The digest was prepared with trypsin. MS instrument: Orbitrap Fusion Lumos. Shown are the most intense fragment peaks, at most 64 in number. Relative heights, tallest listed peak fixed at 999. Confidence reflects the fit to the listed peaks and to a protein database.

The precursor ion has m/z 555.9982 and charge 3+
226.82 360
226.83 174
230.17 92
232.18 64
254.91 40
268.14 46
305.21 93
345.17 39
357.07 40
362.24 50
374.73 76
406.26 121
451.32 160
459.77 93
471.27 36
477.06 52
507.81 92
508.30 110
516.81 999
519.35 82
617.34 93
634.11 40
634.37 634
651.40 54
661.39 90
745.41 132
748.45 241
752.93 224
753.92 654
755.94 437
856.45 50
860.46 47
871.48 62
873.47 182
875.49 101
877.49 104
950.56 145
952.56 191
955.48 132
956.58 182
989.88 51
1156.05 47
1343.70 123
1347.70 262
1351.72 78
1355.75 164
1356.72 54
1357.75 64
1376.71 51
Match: [TMTpro]-TLDQRPAEK[TMTpro]
Confidence: almost certain, 99%
Other possibilities: none
Modifications: a TMTpro tag on the N-terminus and a TMTpro tag on K9
Elemental formula: C60[13C]14H126N16[15N]4O22
Calculated mass: 1664.9707 Da
Precursor mass error: +1.3 ppm
Explained intensity: 38%
Cleavages seen: 6 of 8
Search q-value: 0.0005
Measured neutral mass: 1664.973 Da
Residues the ladder does not order: Q4-R5, A7-E8
Explained peaks: 451.32: y1+; 651.40: y3+; 748.45: y4+; 374.73: y4++; 516.81: y6++; 406.26: b1+; 519.35: b2+; 634.37: b3+; 459.77: b5++; 508.30: b6++; 507.81: y6-H2O++; 745.41: b4-NH3+; 305.21: cleaved tag